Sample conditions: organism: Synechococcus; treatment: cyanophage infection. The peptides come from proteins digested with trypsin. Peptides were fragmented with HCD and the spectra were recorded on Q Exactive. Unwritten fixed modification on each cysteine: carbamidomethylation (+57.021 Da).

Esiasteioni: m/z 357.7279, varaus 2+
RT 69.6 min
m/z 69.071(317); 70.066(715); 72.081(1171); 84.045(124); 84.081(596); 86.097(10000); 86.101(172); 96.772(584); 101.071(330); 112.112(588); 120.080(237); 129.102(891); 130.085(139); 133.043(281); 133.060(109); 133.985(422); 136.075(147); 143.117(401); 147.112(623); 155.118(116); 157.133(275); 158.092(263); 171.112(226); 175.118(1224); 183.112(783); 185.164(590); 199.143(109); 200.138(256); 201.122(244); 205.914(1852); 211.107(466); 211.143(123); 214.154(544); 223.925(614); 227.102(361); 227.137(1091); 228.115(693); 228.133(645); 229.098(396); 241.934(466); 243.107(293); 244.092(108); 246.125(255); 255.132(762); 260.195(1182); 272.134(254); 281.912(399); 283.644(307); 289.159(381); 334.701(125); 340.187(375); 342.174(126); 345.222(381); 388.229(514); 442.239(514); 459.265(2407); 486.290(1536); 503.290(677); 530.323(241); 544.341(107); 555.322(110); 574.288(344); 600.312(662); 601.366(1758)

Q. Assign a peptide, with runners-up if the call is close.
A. IGGQVLK
How sure: fairly confident, 90%
Other contenders: nothing close

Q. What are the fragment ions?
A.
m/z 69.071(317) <unknown>; 70.066(715) <unknown>; 72.081(1171) <V immonium>; 84.045(124) <Q-NH3 immonium>; 84.081(596) <K-NH3 immonium>; 86.097(10000) <L/I immonium>; 86.101(172) <unknown>; 96.772(584) <unknown>; 101.071(330) <Q immonium>; 112.112(588) <unknown>; 120.080(237) <unknown>; 129.102(891) <y1-H2O>; 130.085(139) <y1-NH3>; 133.043(281) <unknown>; 133.060(109) <unknown>; 133.985(422) <unknown>; 136.075(147) <unknown>; 143.117(401) <a2>; 147.112(623) <y1>; 155.118(116) <unknown>; 157.133(275) <unknown>; 158.092(263) <unknown>; 171.112(226) <b2>; 175.118(1224) <unknown>; 183.112(783) <unknown>; 185.164(590) <unknown>; 199.143(109) <unknown>; 200.138(256) <a3>; 201.122(244) <unknown>; 205.914(1852) <unknown>; 211.107(466) <unknown>; 211.143(123) <unknown>; 214.154(544) <unknown>; 223.925(614) <unknown>; 227.102(361) <unknown>; 227.137(1091) <unknown>; 228.115(693) <unknown>; 228.133(645) <b3>; 229.098(396) <unknown>; 241.934(466) <unknown>; 243.107(293) <int(GGQ)>; 244.092(108) <unknown>; 246.125(255) <unknown>; 255.132(762) <unknown>; 260.195(1182) <y2>; 272.134(254) <unknown>; 281.912(399) <unknown>; 283.644(307) <unknown>; 289.159(381) <unknown>; 334.701(125) <unknown>; 340.187(375) <unknown>; 342.174(126) <int(GGQV)>; 345.222(381) <unknown>; 388.229(514) <unknown>; 442.239(514) <unknown>; 459.265(2407) <unknown>; 486.290(1536) <unknown>; 503.290(677) <unknown>; 530.323(241) <unknown>; 544.341(107) <y5>; 555.322(110) <unknown>; 574.288(344) <unknown>; 600.312(662) <unknown>; 601.366(1758) <y6>

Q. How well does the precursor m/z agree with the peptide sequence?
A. Error in ppm: -3.3 (calculated m/z 357.7291).

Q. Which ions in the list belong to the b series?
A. b2 and b3.

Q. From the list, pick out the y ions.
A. y1, y2, y5 and y6.

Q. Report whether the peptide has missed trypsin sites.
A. Missed cleavages: none.